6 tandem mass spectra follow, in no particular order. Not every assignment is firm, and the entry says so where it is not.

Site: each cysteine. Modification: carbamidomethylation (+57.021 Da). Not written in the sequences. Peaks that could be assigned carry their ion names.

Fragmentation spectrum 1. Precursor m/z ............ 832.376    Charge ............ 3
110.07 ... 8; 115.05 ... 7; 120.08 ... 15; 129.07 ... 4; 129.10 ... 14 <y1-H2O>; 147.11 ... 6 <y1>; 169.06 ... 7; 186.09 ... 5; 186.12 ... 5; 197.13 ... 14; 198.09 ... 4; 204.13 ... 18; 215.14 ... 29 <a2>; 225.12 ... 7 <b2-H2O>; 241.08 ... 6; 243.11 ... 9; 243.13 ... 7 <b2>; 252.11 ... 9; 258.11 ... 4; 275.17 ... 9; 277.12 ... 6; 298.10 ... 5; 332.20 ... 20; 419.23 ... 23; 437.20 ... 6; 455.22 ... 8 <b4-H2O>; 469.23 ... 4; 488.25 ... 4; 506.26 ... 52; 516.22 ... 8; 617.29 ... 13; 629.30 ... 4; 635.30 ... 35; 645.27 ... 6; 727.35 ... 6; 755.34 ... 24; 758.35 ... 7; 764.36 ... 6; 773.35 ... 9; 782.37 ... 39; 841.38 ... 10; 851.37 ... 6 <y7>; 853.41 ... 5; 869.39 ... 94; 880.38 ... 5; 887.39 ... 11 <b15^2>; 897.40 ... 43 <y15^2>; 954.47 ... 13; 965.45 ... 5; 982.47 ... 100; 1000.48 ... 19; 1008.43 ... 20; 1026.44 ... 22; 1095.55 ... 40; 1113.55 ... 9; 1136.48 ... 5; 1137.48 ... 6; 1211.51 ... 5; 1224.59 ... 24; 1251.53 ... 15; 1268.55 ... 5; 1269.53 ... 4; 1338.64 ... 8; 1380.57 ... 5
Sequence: EIQ[Deamidated]TTQQERTGDQQEETM[Oxidation]PTK
Conf.: long shot
Also possible: EIQTTQ[Deamidated]QERTGDQQEETM[Oxidation]PTK (long shot)
Measured neutral mass: 2494.106 Da

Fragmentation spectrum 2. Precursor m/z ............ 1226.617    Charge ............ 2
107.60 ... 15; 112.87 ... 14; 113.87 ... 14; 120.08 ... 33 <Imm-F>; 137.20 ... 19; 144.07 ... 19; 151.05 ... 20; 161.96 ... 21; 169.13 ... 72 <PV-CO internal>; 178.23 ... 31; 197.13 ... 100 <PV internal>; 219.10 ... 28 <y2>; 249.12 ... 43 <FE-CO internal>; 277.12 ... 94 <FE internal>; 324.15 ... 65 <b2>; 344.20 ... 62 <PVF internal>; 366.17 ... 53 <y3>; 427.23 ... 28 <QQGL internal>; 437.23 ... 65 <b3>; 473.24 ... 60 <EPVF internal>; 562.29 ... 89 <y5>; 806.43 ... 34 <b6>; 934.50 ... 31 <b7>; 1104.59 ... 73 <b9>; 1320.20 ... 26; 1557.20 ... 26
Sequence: WHLLQQQGLSGSQQGLEPVFEA
Conf.: very likely
Also possible: nothing close
Modifications: none; Theoretical neutral mass: 2451.2183 Da; Measured neutral mass: 2451.219 Da; Cleavage: one end was not made by the enzyme

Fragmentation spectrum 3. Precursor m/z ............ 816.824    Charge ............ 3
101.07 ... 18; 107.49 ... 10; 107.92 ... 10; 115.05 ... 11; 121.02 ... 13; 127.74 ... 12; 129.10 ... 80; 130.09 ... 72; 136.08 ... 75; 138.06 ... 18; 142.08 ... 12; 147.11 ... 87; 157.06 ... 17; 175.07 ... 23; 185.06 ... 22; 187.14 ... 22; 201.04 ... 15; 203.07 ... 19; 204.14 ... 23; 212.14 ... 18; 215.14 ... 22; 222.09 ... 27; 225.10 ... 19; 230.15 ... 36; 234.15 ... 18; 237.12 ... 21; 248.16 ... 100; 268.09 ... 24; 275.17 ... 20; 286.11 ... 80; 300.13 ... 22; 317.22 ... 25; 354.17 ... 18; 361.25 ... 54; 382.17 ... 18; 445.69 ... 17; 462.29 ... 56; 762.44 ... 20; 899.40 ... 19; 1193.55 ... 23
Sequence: no peptide assigned
Measured neutral mass: 2447.450 Da

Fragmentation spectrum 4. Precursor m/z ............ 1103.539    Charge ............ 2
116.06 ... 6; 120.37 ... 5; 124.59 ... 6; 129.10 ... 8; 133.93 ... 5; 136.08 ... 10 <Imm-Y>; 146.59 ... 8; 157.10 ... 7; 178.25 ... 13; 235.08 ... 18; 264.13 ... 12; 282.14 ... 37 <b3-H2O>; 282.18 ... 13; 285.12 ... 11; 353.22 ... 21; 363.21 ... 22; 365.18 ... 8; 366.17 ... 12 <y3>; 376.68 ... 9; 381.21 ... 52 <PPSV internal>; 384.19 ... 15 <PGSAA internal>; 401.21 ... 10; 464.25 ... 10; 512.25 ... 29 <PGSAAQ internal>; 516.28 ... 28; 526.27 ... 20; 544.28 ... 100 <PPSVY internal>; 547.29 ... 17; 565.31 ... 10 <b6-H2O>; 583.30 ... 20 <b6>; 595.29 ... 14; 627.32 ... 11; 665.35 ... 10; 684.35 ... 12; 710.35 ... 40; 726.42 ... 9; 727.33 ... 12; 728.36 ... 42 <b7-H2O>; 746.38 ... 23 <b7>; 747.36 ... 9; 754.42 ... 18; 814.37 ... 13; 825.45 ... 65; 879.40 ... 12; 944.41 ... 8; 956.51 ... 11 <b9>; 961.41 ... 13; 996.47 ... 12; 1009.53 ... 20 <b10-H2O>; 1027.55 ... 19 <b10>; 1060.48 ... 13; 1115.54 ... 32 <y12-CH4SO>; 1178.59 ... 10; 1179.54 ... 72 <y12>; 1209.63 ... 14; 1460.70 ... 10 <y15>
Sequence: TTPPSVYPLAPGSAAQTNSM[Oxidation]VT
Conf.: toss-up
Also possible: nothing close
Measured neutral mass: 2205.063 Da

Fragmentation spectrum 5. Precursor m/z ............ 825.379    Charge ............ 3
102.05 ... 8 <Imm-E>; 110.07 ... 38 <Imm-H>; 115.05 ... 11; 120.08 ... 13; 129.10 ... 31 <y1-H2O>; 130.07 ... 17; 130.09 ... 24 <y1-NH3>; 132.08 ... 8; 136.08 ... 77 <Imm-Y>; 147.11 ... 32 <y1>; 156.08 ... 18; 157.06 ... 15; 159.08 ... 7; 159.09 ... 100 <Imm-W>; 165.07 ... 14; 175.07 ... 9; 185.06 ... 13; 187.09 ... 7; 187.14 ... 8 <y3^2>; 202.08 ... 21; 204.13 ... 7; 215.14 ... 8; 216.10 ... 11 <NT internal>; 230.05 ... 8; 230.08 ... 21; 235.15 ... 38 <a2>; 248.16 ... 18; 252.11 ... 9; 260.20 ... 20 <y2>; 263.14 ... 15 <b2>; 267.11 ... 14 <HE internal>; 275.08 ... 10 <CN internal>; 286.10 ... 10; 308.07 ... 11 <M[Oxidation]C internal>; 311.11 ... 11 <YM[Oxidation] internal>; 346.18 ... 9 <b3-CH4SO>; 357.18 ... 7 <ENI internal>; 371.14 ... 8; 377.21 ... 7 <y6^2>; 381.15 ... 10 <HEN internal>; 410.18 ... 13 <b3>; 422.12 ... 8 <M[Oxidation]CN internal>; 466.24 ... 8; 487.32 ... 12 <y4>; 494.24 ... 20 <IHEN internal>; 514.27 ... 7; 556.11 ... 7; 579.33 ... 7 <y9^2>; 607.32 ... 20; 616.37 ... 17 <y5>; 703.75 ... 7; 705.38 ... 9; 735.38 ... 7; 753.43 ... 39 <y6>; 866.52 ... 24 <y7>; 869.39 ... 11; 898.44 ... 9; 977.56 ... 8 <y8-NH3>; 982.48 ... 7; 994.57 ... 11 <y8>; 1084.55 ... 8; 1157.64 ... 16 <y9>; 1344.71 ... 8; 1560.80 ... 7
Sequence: VYM[Oxidation]CNTESEWYQIHENIIK isolated at M+1
Conf.: near certain
Also possible: nothing close
Modifications: oxidation on M3; Theoretical neutral mass: 2472.1090 Da; Measured neutral mass: 2473.115 Da (M+1 peak)

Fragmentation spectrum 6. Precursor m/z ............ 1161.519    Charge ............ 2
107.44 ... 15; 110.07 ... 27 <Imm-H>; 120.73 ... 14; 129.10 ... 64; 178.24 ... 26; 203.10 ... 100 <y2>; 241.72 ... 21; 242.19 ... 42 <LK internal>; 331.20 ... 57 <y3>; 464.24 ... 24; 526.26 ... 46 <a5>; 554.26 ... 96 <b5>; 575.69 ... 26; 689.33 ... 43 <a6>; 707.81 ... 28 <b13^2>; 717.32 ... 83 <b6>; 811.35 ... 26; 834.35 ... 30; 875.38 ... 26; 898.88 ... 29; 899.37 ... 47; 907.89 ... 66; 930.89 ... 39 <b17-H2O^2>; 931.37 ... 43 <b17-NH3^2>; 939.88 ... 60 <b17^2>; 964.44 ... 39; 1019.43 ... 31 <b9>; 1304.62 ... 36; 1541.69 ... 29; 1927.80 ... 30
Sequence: LSSEHYSSQSHGNSM[Oxidation]TELKPS
Conf.: very likely
Also possible: nothing close
Modifications: oxidation on M15; Theoretical neutral mass: 2321.0230 Da; Measured neutral mass: 2321.023 Da; Cleavage: one end was not made by the enzyme

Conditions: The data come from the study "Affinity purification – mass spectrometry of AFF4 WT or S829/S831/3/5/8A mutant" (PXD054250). The analysed material came from Homo sapiens. Proteins were subjected to digestion with trypsin. Instrument for these spectra: Orbitrap Fusion Lumos. Multiply charged fragments may be listed at their singly charged m/z, since the data were charge-deconvoluted.